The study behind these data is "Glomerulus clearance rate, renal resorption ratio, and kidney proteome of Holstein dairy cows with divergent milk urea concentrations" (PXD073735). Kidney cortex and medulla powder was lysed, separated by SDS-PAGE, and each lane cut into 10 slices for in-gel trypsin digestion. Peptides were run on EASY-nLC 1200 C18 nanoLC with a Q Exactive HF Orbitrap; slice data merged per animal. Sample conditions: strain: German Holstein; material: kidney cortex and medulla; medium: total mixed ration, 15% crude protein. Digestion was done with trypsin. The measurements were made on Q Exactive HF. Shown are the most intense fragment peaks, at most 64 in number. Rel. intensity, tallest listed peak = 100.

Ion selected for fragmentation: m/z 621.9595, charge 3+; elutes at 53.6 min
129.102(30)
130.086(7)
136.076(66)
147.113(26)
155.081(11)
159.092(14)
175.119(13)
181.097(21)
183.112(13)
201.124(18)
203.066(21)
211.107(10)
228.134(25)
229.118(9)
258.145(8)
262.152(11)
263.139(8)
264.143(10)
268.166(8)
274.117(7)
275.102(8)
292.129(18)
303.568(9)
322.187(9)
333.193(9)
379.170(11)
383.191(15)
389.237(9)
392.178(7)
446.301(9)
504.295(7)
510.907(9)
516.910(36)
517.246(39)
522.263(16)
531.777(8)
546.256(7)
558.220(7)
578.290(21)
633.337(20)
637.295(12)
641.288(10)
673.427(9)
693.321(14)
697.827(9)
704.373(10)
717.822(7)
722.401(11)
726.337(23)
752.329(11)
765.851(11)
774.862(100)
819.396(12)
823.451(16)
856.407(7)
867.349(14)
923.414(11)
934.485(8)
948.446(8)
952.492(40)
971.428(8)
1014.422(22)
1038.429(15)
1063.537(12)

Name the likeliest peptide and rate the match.
SDLPGLDKDTEDGSTWK
Posterior probability: 0.99

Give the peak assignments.
y14(2+)	774.862
y14(3+) isotope	517.246
y14(3+)	516.910
y1-H2O	129.102
y1	147.113
y13(2+)	726.337
y5	578.290
b2	203.066
internal DLPG	383.191
y9	1038.429
y6	693.321
immonium W	159.092
y14-H2O(2+)	765.851
y8	923.414
y11(2+)	641.288
y12(2+)	697.827
y2	333.193
internal LPG	268.166
y1-NH3	130.086
y13-NH3(2+)	717.822